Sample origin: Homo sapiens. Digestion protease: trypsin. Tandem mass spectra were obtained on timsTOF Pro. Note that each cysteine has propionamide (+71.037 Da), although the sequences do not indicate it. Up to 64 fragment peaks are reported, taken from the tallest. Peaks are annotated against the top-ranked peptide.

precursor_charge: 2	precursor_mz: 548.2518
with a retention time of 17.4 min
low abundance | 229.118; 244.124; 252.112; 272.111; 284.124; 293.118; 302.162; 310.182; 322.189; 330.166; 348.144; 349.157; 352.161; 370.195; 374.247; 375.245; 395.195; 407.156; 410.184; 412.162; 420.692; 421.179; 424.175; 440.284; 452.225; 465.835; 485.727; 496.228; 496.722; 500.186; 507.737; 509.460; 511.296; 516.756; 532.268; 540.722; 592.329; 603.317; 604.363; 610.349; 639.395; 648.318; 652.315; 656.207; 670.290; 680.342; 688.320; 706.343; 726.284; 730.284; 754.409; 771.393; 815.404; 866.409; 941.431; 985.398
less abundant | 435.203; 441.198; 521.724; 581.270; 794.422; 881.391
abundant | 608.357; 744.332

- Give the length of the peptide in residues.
  Its length is 8 residues.

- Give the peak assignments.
  y3+ = 452.225, y4+ = 581.270, y5+ = 744.332, y6+ = 881.391, y6++ = 441.198, b3+ = 352.161, y3-NH3+ = 435.203, YEN internal = 407.156

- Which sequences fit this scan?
  DVHYENYR
Certainty: 0.98
Alternative assignments: none in contention

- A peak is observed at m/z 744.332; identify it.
  mz=744.332; ion=y5+; description=the last 5 residues (YENYR), charge 1+

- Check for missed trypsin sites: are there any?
  There are none.